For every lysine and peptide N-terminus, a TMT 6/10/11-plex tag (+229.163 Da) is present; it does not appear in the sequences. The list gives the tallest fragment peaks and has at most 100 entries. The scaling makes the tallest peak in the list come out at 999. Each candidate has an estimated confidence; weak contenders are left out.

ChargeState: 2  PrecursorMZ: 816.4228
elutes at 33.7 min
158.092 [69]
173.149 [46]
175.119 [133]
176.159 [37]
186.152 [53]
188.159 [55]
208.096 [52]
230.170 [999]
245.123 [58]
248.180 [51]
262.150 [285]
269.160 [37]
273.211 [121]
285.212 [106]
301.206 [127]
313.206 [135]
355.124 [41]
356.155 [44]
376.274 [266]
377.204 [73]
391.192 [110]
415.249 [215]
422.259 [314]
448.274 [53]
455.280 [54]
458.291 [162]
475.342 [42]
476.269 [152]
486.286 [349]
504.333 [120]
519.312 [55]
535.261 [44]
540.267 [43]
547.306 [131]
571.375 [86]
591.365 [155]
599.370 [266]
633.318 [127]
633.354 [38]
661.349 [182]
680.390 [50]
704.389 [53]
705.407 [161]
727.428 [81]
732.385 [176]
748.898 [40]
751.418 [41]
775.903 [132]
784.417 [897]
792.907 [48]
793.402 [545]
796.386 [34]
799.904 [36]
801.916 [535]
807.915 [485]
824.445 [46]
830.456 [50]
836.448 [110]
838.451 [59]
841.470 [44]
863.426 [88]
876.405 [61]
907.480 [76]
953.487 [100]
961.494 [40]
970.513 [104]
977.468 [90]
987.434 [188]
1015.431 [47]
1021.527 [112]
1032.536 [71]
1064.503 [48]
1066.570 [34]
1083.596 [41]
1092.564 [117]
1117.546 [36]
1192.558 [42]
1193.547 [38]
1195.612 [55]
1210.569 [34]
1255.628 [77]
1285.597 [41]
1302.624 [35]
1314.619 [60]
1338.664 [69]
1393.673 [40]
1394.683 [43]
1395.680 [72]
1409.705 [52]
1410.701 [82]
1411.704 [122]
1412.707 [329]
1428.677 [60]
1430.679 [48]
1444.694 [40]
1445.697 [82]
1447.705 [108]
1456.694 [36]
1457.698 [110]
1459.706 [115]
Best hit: M[Oxidation]YANAMNSQK - very likely
Modified residues: oxidation on M1
Chemical formula: C63[13C]8H116N16[15N]2O21S2
Theoretical neutral mass: 1630.8213 Da
Backbone bonds with an ion: 9 of 9
Protein match: Transcription factor BTF3 (uncNacbeta, Q9VPR2)
Residues: 115-124
Species: Drosophila melanogaster
Observed mass: 1630.831 Da
Residues whose order the peaks leave open: none
Peak assignments: {"230.170": "tag ion", "376.274": "y1", "377.204": "b1", "476.269": "b2-CH4SO", "504.333": "y2", "540.267": "b2", "547.306": "b3-CH4SO", "591.365": "y3", "661.349": "b4-CH4SO", "705.407": "y4", "732.385": "b5-CH4SO", "784.417": "prec-CH4SO²⁺", "796.386": "b5", "836.448": "y5", "863.426": "b6-CH4SO", "907.480": "y6", "977.468": "b7-CH4SO", "1021.527": "y7", "1064.503": "b8-CH4SO", "1092.564": "y8", "1192.558": "b9-CH4SO", "1255.628": "y9"}

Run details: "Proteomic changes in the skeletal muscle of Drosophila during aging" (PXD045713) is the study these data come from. Species of origin: Drosophila melanogaster. The sample: run type: fraction series; strain: w1118; material: thorax (skeletal muscle), male; mixed conditions: age 1 week and 8 weeks; fraction: 3. For digestion, trypsin was used. Instrument: Orbitrap Fusion; fragmentation: HCD.